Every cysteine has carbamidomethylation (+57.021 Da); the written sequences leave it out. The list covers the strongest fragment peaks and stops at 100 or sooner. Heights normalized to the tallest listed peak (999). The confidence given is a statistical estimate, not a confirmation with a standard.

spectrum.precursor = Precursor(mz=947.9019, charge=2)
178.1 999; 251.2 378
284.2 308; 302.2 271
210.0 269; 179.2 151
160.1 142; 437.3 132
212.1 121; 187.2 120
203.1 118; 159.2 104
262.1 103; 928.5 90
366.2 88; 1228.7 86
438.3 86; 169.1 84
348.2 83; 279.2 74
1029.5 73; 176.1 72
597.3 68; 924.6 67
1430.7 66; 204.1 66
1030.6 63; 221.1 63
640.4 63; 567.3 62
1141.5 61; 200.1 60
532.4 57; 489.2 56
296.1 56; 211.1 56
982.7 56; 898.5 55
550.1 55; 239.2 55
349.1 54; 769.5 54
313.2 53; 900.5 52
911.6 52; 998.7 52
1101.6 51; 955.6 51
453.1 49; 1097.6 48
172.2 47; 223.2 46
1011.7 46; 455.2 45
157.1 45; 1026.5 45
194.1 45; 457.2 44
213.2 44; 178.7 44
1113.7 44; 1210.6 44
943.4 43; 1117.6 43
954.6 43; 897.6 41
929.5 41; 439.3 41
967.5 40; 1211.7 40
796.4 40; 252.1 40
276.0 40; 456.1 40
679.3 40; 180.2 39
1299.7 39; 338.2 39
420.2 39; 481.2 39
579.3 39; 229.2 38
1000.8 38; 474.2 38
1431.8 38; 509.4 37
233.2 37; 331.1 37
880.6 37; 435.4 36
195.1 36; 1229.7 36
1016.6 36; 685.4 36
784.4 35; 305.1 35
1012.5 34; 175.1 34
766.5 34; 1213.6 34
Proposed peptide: VSDYSDDDTQEHTAQAL
Conf.: high, 99%
Also possible: none close
Mods: none | Elemental formula: C77H115N21O35 | Precursor error: +1.5 ppm | Explained intensity: 21% | Bonds covered: 7 of 16 | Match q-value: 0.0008 | Measured neutral mass: 1893.789 Da | Order not fixed by the main ion series: V1-S2, S5-D6, D7-Q10, H12-Q15, A16-L17
Annotated peaks: {"203.1": "y2+", "640.4": "y6+", "769.5": "y7+", "1228.7": "y11+", "1430.7": "y13+", "187.2": "b2+", "302.2": "b3+", "313.2": "y3-H2O+", "1210.6": "y11-H2O+", "169.1": "b2-H2O+", "284.2": "b3-H2O+", "159.2": "a2+", "437.3": "a4+", "1211.7": "y11-H2O+ isotope", "1229.7": "y11+ isotope", "1431.8": "y13+ isotope"}

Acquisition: The enzyme used for digestion was trypsin. Precursors were fragmented using HCD. Fragments were measured at unit resolution, so match them within 0.5 m/z.